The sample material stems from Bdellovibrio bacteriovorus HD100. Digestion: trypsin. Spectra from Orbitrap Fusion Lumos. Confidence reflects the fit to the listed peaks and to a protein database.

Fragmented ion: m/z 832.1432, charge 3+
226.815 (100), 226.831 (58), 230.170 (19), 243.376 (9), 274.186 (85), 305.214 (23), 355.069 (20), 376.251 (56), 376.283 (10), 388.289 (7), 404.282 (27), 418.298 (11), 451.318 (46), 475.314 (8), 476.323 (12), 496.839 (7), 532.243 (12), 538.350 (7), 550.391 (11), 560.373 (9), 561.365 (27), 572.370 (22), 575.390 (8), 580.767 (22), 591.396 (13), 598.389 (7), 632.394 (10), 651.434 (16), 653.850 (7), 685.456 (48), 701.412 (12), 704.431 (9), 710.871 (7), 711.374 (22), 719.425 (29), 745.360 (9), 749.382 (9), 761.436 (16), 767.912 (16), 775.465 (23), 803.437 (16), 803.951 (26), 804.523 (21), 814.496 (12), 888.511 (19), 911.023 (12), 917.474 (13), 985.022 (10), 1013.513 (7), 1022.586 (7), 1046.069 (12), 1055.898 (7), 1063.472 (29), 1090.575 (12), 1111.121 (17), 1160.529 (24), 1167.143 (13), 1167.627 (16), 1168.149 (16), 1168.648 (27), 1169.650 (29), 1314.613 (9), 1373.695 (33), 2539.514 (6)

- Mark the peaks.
  274.186 [y2], 1373.695 [y12], 404.282 [b1], 561.365 [b5++], 803.951 [b9++], 305.214 [intact tag], 888.511 [y8], 1111.121 [b15++], 911.023 [b11++], 1046.069 [y16++], 1090.575 [y10], 376.283 [a1], 560.373 [b3], 496.839 [b4++]

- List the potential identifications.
  [TMTpro]-VGVK[TMTpro]EPWSDLTATLDVR - 99%

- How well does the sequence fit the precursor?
  Since the calculated m/z is 832.1435, the error works out to -0.4 ppm.

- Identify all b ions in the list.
  b1, b3, b4, b5, b9, b11 and b15.

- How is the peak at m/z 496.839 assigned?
  mz=496.839; ion=b4++; description=the first 4 residues (VGVK), charge 2+

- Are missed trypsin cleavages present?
  1, C-terminal to K4.